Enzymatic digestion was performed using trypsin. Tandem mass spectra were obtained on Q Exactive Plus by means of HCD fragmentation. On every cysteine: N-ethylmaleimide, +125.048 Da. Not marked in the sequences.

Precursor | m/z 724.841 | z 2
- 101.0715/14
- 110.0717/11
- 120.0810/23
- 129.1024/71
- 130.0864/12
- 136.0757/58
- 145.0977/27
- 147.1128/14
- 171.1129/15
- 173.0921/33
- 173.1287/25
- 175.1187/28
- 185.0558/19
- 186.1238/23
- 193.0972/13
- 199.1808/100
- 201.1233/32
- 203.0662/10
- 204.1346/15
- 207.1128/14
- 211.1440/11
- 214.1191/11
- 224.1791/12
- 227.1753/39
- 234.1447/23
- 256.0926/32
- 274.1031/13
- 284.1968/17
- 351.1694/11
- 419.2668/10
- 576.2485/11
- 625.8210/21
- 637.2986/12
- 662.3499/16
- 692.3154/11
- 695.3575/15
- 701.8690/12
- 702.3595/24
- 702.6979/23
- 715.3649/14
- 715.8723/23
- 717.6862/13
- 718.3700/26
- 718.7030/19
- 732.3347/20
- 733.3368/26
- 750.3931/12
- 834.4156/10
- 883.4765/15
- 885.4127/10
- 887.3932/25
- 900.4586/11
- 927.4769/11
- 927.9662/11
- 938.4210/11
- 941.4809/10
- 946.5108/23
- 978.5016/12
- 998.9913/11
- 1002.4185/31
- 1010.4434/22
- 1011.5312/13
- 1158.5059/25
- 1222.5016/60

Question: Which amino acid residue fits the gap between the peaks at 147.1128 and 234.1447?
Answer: The residue mass of serine (S) is 87.0320, which matches the gap of 87.0319.

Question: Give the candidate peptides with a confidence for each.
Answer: LLGYDSYM(ox)QQSK 0.99

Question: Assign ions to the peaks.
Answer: 101.07 imm. Q; 129.10 y(1)-H2O; 130.09 y(1)-NH3; 136.08 imm. Y; 147.11 y(1); 199.18 a(2); 227.18 b(2); 234.14 y(2); 284.20 b(3); 637.30 y(5); 887.39 y(7); 938.42 y(8)-CH4SO; 1002.42 y(8); 1158.51 y(10)-CH4SO; 1222.50 y(10)

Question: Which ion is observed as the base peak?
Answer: What appears at m/z 199.1808 is a(2), namely the first 2 residues (LL), charge 1+, minus CO.

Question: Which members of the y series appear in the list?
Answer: y1, y2, y5, y7, y8 and y10.

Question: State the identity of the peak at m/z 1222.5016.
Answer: That's y(10) at m/z 1222.5016, in other words the last 10 residues (GYDSYMQQSK), charge 1+.